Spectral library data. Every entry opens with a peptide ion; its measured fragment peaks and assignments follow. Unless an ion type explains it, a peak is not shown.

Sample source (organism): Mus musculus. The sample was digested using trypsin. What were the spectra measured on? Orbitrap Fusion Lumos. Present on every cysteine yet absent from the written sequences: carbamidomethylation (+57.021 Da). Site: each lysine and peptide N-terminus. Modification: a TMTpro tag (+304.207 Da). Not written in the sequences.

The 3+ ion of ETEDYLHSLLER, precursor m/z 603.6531
BEGIN PEAKS
102.06=192 = imm E
110.07=1000 = imm H
136.08=674 = imm Y
175.12=336 = y1
225.10=126 = int. HS
243.13=92 = int. LE
245.08=67 = int. ED
377.72=79 = y6++
434.26=203 = b1
530.33=162 = y4
617.36=614 = y5
664.35=153 = b3
754.42=522 = y6
779.38=848 = b4
867.50=153 = y7
942.44=252 = b5
END PEAKS
Estimated probability: 99%